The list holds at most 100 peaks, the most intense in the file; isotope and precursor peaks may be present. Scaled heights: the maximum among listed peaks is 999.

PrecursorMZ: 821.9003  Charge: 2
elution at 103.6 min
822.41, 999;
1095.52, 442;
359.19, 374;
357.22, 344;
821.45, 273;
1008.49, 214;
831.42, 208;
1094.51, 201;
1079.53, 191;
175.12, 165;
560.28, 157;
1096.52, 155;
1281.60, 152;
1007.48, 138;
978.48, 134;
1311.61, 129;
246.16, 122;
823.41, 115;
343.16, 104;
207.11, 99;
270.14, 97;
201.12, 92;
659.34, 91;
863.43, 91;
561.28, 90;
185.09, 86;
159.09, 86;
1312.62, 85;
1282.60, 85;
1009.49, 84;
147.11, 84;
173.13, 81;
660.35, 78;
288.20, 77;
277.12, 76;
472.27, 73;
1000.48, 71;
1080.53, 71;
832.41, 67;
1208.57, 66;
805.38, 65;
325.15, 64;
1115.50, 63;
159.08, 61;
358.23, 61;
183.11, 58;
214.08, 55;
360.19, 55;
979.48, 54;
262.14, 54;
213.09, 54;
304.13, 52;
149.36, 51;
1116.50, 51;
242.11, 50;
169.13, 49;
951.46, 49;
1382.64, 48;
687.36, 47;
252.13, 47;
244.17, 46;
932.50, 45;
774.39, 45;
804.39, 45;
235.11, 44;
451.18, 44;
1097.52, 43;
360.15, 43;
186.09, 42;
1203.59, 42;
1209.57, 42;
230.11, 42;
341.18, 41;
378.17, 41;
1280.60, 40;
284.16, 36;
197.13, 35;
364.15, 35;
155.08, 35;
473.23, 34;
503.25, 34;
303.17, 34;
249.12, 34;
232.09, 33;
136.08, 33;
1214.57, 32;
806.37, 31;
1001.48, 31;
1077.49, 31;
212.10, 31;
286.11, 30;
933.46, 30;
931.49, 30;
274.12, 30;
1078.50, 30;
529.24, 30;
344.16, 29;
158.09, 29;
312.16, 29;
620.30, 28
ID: ISSFETFGSSQLPDK
How sure: 0.99
Molecular formula: C73H111N17O26; Calculated monoisotopic mass: 1641.7886 Da; Mass error: -1.6 ppm; Explained intensity: 23%; Cleavages seen: 11 of 14; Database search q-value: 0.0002; Order taken from the database: I1-S2, S3-F4, S10-Q11
Peak assignments: 147.11 -> y1 | 173.13 -> a2 | 183.11 -> b2-H2O | 201.12 -> b2 | 214.08 -> internal-GSS-H2O | 232.09 -> internal-GSS | 262.14 -> y2 | 270.14 -> b3-H2O | 341.18 -> y3-H2O | 359.19 -> y3 | 360.15 -> internal-GSSQ | 360.19 -> y3 isotope | 364.15 -> internal-SFE | 451.18 -> internal-SSFE | 472.27 -> y4 | 687.36 -> y6 | 774.39 -> y7 | 831.42 -> y8 | 978.48 -> y9 | 979.48 -> y9 isotope | 1079.53 -> y10 | 1080.53 -> y10 isotope | 1208.57 -> y11 | 1209.57 -> y11 isotope

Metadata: Species of origin: Homo sapiens. Sample details: strain: OSU-CLL; material: cells; treatment: alkyne-tagged analog 19; time: 2 h; extract: click-chemistry biotin azide streptavidin pull-down, tryptic digest. The protease here was trypsin. Recorded with HCD fragmentation (instrument: Orbitrap Fusion Lumos).